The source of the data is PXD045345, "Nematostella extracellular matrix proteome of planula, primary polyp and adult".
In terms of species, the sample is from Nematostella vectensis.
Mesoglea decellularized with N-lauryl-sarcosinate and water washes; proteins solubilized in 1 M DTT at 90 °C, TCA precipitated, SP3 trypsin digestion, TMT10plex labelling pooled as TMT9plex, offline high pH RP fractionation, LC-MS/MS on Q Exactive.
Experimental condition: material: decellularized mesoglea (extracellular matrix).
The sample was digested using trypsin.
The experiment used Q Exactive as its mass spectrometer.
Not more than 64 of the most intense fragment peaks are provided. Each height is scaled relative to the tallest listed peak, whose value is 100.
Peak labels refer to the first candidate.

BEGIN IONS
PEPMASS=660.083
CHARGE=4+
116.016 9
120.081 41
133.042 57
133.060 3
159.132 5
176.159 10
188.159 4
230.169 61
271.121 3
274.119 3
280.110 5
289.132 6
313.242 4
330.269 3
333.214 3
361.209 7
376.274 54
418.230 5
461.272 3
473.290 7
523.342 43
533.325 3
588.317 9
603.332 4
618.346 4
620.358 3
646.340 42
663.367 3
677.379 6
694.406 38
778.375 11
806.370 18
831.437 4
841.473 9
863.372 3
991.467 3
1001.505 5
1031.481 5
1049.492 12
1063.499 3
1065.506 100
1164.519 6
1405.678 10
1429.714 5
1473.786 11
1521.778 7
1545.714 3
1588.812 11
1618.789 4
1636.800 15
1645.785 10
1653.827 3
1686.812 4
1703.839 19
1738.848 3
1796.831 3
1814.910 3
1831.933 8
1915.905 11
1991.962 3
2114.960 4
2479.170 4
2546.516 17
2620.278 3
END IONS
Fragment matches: y1 +K(+229.16) 376.274; y2 +F 523.342; y4 +GN 694.406; y5 +F 841.473; y6 +C(+57.02) 1001.505; y8 +K(+229.16)D 1473.786; y9 +D 1588.812; y10 +D 1703.839; b7 1049.492; b8 +D 1164.519; b9 +K(+229.16) 1521.778; b10 +D 1636.800; b11 +C(+57.02) 1796.831; b14 +FGN 2114.960; y3-NH3 620.358; y4-NH3 677.379; y10-NH3 1686.812; b7-H2O 1031.481; b10-H2O 1618.789; int(K(+229.16)DD) 588.317; imm(F) 120.081; imm(C(cam)) 133.042; cleaved tag 230.169
Best match: MGDLC(+57.02)K(+229.16)DDK(+229.16)DC(+57.02)FGNFK(+229.16)
Probability correct: 99%
Molecular formula: C105[13C]12H184N25[15N]3O34S3
Theoretical neutral mass: 2636.3006 Da
Intensity explained: 54%
Backbone bonds with an ion: 9 of 15
Protein match: WAP domain-containing protein (NEMVEDRAFT_v1g113727, A7SCV5)
Location: 297-312
Species: Nematostella vectensis